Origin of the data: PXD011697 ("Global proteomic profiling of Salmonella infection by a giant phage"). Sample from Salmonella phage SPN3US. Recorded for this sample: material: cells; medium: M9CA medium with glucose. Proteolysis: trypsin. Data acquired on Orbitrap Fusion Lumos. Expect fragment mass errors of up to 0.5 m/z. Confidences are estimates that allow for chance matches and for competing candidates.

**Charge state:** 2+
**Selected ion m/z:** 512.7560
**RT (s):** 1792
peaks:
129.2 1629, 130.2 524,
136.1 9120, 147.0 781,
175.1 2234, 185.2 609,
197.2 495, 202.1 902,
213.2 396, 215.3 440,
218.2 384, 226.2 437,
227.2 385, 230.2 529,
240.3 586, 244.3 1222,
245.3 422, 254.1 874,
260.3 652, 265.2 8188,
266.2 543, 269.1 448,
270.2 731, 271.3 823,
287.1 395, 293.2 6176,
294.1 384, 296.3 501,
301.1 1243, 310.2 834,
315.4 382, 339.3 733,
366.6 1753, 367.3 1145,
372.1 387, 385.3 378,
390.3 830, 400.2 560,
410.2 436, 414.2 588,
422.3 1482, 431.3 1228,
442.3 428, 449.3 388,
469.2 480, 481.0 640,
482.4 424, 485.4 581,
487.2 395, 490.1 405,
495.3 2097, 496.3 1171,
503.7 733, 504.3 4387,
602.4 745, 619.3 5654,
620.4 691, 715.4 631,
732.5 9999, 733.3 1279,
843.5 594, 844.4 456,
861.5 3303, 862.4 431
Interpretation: YEIDNSKR (99%)
PTMs: none
Precursor error: -1.0 ppm
Cleavages seen: 6 of 7
Residues whose order the peaks leave open: S6-K7
Marked peaks:
175.1 → y1
265.2 → a2
293.2 → b2
310.2 → y5 2+
366.6 → y6 2+
390.3 → y3
422.3 → y7-H2O 2+
431.3 → y7 2+
504.3 → y4
602.4 → y5-NH3
619.3 → y5
620.4 → y5 isotope
715.4 → y6-NH3
732.5 → y6
733.3 → y6 isotope
843.5 → y7-H2O
861.5 → y7
862.4 → y7 isotope